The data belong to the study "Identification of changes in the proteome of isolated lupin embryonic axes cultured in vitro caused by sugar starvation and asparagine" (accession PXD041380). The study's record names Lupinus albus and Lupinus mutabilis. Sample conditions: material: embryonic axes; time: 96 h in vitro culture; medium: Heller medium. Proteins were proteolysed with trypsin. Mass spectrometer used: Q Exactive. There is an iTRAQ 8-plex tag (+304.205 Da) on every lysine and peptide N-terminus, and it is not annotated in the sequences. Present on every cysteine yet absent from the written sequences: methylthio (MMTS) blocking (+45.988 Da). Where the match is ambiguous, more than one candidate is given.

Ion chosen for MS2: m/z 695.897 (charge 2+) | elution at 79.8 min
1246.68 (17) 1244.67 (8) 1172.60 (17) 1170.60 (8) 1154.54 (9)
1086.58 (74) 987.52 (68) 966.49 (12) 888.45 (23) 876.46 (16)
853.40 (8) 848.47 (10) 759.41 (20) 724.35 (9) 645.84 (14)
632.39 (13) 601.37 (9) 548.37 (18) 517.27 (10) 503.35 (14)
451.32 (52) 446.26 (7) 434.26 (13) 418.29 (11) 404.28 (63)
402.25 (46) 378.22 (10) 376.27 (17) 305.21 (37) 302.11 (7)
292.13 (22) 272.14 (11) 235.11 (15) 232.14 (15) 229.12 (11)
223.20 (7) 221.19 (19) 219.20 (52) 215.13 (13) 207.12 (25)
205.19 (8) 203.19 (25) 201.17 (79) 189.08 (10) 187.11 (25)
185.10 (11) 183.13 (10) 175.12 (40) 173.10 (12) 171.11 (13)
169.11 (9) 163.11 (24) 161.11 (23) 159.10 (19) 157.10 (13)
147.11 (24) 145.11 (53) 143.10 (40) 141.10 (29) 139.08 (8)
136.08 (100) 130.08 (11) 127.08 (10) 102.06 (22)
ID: VVELEDINR
Match probability: 99%
Modifications: only the fixed ones
Chemical formula: C53[13C]7H103N16[15N]O20
Share of listed intensity explained: 24%
Backbone bonds with an ion: 6 of 8
Observed mass: 1389.779 Da
Assignments:
1246.68 (17)(?) 1244.67 (8)(?) 1172.60 (17)(?) 1170.60 (8)(?) 1154.54 (9)(?)
1086.58 (74)(?) 987.52 (68)(y8) 966.49 (12)(?) 888.45 (23)(y7) 876.46 (16)(?)
853.40 (8)(?) 848.47 (10)(?) 759.41 (20)(y6) 724.35 (9)(?) 645.84 (14)(?)
632.39 (13)(b3) 601.37 (9)(?) 548.37 (18)(?) 517.27 (10)(y4) 503.35 (14)(b2)
451.32 (52)(?) 446.26 (7)(?) 434.26 (13)(?) 418.29 (11)(?) 404.28 (63)(b1)
402.25 (46)(y3) 378.22 (10)(?) 376.27 (17)(?) 305.21 (37)(tag ion) 302.11 (7)(?)
292.13 (22)(?) 272.14 (11)(y2-NH3) 235.11 (15)(?) 232.14 (15)(?) 229.12 (11)(?)
223.20 (7)(?) 221.19 (19)(?) 219.20 (52)(?) 215.13 (13)(?) 207.12 (25)(?)
205.19 (8)(?) 203.19 (25)(?) 201.17 (79)(?) 189.08 (10)(?) 187.11 (25)(?)
185.10 (11)(?) 183.13 (10)(?) 175.12 (40)(y1) 173.10 (12)(?) 171.11 (13)(?)
169.11 (9)(?) 163.11 (24)(?) 161.11 (23)(?) 159.10 (19)(?) 157.10 (13)(?)
147.11 (24)(?) 145.11 (53)(?) 143.10 (40)(?) 141.10 (29)(?) 139.08 (8)(?)
136.08 (100)(?) 130.08 (11)(?) 127.08 (10)(?) 102.06 (22)(?)